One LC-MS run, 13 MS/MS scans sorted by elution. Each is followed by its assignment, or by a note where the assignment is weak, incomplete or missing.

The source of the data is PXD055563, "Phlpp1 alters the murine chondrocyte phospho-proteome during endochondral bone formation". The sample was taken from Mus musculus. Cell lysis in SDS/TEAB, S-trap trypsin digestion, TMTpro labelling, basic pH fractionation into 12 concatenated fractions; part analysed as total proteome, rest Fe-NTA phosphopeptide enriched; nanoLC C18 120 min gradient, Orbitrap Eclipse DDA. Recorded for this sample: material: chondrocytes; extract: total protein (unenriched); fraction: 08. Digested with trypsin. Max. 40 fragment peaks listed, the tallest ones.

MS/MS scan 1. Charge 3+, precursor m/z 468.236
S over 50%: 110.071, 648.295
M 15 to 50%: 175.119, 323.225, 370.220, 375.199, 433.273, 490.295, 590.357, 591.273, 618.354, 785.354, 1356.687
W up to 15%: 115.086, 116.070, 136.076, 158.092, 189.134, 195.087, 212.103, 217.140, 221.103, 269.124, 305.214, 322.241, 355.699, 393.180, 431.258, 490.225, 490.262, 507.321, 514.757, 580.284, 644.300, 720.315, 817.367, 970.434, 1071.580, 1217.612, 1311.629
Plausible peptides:
* [+304.2071]-QGQHGTDAER (0.99)
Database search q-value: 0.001
Matched peaks: 175.119: y1 | 375.199: y3 | 490.225: y4 | 591.273: y5 | 648.295: y6 | 785.354: y7 | 393.180: y7^2 | 970.434: y9 | 433.273: b1 | 490.295: b2 | 618.354: b3 | 514.757: b7^2 | 158.092: y1-17 | 590.357: a3 | 195.087: internal HG | 110.071: imm H | 305.214: cleaved tag

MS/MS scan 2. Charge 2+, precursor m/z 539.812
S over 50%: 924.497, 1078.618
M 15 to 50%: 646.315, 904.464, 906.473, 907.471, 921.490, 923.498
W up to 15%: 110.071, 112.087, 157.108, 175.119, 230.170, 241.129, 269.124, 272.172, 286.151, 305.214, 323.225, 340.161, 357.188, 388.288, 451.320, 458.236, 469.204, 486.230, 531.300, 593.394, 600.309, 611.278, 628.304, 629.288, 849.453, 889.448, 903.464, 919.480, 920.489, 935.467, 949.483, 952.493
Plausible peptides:
* REAEAAK[+304.2071] (0.30)
Matched peaks: 451.320: y1 | 593.394: y3 | 286.151: b2 | 357.188: b3 | 486.230: b4 | 628.304: b6 | 269.124: b2-17 | 340.161: b3-17 | 469.204: b4-17 | 611.278: b6-17 | 458.236: a4 | 600.309: a6 | 531.300: parent-17^2 | 1078.618: parent | 112.087: imm R-17 | 305.214: cleaved tag

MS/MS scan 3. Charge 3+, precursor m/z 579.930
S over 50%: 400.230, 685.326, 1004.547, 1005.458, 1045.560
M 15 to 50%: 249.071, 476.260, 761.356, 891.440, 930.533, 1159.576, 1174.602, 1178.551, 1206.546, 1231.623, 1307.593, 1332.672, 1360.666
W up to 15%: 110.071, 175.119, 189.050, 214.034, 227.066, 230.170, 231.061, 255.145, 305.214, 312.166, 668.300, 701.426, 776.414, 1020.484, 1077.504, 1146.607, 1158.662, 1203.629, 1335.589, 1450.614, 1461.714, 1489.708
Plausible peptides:
* K[+304.2071]REPDDEGEEDD (0.85)
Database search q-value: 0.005
Matched peaks: 249.071: y2 | 930.533: b5 | 1045.560: b6 | 1174.602: b7 | 1231.623: b8 | 1360.666: b9 | 1489.708: b10 | 231.061: y2-18 | 701.426: b3-17 | 1146.607: a7 | 1203.629: a8 | 1332.672: a9 | 1461.714: a10 | 305.214: cleaved tag

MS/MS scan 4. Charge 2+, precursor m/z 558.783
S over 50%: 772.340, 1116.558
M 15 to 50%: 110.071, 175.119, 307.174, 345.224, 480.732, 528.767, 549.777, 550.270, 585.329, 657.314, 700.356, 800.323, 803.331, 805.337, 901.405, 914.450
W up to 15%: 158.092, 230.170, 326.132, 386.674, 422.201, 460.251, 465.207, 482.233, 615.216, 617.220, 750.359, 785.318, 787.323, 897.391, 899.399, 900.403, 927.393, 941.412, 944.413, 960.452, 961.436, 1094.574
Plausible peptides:
* [+304.2071]-SQDDVAR and a sodium ion in place of a proton (+21.982 Da), position not fixed by the fragments (0.90)
Matched peaks: 175.119: y1 | 345.224: y3 | 460.251: y4 | 657.314: b3 | 772.340: b4 | 158.092: y1-17 | 549.777: parent-18^2 | 550.270: parent-17^2 | 1116.558: parent

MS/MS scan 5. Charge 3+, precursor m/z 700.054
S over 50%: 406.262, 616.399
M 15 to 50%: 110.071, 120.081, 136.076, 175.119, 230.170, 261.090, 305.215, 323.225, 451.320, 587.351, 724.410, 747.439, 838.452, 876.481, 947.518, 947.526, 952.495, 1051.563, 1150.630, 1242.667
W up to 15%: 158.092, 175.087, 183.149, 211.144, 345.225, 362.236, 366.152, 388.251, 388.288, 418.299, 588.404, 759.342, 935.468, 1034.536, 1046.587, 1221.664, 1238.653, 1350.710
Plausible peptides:
* [+304.2071]-TPLMEAVVNNHLEVAR via the M+1 peak (0.99)
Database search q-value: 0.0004
Matched peaks: 175.119: y1 | 345.225: y3 | 587.351: y5 | 724.410: y6 | 838.452: y7 | 952.495: y8 | 1051.563: y9 | 1150.630: y10 | 1221.664: y11 | 1350.710: y12 | 406.262: b1 | 616.399: b3 | 747.439: b4 | 876.481: b5 | 947.518: b6 | 1046.587: b7 | 158.092: y1-17 | 935.468: y8-17 | 1034.536: y9-17 | 1242.667: b9-17 | 588.404: a3 | 183.149: internal PL-28 | 211.144: internal PL | 261.090: internal ME | 366.152: internal NNH | 110.071: imm H | 305.215: cleaved tag

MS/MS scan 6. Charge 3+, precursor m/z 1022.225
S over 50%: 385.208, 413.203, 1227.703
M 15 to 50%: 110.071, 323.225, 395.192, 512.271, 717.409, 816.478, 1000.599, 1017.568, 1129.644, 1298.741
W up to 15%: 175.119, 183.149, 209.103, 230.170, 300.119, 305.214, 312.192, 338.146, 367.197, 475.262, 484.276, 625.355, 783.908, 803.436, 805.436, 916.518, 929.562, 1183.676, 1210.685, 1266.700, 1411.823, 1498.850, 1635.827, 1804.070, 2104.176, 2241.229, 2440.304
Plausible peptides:
* [+304.2071]-ATVAQFNTVTGC[+57.0215]VLGSVLAAPGLAASQR via the M+1 peak (0.60)
* [+304.2071]-MPALHLLFLAC[+57.0215]LVWGMGARTAQFR via the M+1 peak (0.10)
More than one peptide fits the precursor and some of the fragments.
Matched peaks for the first candidate: 175.119: y1 | 1635.827: b13-18 | 305.214: cleaved tag

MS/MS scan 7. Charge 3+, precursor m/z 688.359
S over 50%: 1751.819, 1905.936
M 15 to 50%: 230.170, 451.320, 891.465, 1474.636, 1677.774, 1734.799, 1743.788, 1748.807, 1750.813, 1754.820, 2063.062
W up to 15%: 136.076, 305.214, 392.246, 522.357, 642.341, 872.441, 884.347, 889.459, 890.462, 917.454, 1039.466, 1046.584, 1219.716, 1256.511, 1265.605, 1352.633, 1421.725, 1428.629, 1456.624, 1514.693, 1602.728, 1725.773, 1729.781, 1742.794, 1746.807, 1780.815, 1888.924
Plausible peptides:
* [+304.2071]-SYSPYDMLESIK[+304.2071] with a sodium ion in place of a proton (+21.982 Da) (unlocalised) (0.40)
Matched peaks: 451.320: y1 | 1046.584: y6 | 1421.725: y9 | 392.246: b1 | 642.341: b3 | 2063.062: parent | 136.076: imm Y | 305.214: cleaved tag

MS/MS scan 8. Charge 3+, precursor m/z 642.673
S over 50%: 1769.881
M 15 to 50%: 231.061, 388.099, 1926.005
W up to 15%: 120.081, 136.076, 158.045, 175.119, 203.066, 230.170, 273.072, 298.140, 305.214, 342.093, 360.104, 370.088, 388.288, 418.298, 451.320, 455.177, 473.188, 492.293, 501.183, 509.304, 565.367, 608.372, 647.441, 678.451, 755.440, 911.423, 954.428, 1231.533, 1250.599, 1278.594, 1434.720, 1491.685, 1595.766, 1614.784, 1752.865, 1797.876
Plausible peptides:
* [+304.2071]-LFIYNPSSGEFLGR, carrying a sodium ion in place of a proton (+21.982 Da) at an undetermined site (0.40)
Matched peaks: 175.119: y1 | 492.293: y4 | 418.298: b1 | 565.367: b2 | 678.451: b3 | 1434.720: b10 | 954.428: y9-17 | 1231.533: y11-17 | 1491.685: y13-17 | 1926.005: parent | 120.081: imm F | 136.076: imm Y | 305.214: cleaved tag

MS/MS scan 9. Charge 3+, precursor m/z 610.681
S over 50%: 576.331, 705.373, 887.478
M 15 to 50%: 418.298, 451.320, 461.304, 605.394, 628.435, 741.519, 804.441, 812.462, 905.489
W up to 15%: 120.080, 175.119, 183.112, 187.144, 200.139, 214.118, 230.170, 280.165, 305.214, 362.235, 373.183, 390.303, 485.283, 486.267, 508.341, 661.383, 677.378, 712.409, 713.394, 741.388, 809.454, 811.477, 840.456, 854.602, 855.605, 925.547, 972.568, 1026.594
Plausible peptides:
* [+304.2071]-GVDEVTIVNILTN[-17.0265]R (0.40)
* [+304.2071]-GVDEVTIVN[-17.0265]ILTNR (0.30)
Same sequence; the site is what is uncertain.
Matched peaks for the first candidate: 175.119: y1 | 373.183: y3 | 486.267: y4 | 713.394: y6 | 812.462: y7 | 925.547: y8 | 1026.594: y9 | 362.235: b1 | 461.304: b2 | 576.331: b3 | 705.373: b4 | 804.441: b5 | 905.489: b6 | 887.478: b6-18 | 677.378: a4 | 214.118: internal VN | 305.214: cleaved tag

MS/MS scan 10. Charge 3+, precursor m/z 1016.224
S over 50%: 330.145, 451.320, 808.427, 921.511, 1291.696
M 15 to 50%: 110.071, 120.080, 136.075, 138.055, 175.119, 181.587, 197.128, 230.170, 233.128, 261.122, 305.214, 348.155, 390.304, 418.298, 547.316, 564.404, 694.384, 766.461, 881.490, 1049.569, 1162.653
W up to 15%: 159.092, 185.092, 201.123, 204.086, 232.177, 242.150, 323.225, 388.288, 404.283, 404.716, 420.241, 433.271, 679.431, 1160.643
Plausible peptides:
* [+304.2071]-DHAELM[+15.9949]EFK[+304.2071]K[+304.2071]LANQNSSR (0.20)
* [+304.2071]-LNLGDTMLHYLVLVTGC[+57.0215]M[+15.9949]SVGK[+304.2071] via the M+1 peak (0.15)
More than one peptide fits the precursor and some of the fragments.
Matched peaks for the first candidate: 175.119: y1 | 420.241: b1 | 1162.653: b12-18^2 | 110.071: imm H | 120.080: imm F | 305.214: cleaved tag

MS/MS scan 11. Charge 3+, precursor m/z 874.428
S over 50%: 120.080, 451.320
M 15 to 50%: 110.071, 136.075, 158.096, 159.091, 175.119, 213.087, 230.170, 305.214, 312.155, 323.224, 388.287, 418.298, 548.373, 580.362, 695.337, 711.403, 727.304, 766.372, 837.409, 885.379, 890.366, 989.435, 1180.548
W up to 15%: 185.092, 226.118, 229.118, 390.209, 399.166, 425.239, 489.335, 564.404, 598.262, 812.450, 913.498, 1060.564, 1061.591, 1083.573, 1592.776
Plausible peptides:
* [+304.2071]-SGMDAALDDLIDTLGGHEDTNR via the M+1 peak (0.80)
Matched peaks: 175.119: y1 | 390.209: y3 | 885.379: y8 | 695.337: b4 | 766.372: b5 | 837.409: b6 | 1180.548: b9 | 110.071: imm H | 305.214: cleaved tag

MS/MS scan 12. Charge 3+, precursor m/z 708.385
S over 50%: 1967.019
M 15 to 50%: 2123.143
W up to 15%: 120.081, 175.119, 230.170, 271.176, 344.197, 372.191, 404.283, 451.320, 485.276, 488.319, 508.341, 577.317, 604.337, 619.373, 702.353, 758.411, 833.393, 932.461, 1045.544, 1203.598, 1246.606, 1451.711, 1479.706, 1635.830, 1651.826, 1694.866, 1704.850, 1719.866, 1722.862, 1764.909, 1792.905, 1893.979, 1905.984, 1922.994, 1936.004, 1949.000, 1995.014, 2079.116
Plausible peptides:
* [+304.2071]-VQSLQATFGTFESLLR + a sodium ion in place of a proton (+21.982 Da) (site open) (0.40)
Matched peaks: 175.119: y1 | 488.319: y4 | 1719.866: y15 | 404.283: b1 | 619.373: b3 | 1635.830: b12 | 1722.862: b13 | 271.176: y2-17 | 1246.606: y11-17 | 1704.850: b13-18 | 1694.866: a13 | 2123.143: parent | 120.081: imm F

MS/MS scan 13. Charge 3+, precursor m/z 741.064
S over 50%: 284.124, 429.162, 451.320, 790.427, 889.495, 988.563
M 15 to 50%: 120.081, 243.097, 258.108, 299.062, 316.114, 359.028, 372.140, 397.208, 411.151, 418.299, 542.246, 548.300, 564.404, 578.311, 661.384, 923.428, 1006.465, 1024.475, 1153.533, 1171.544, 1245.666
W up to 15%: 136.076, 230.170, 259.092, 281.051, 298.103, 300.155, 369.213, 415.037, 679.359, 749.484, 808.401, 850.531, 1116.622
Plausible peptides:
* [+304.2071]-DQLEVVQEAVLPADIMF (0.90)
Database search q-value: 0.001
Matched peaks: 548.300: b2 | 661.384: b3 | 790.427: b4 | 889.495: b5 | 988.563: b6 | 1116.622: b7 | 1245.666: b8 | 284.124: internal PAD | 300.155: internal EAV | 397.208: internal LPAD | 120.081: imm F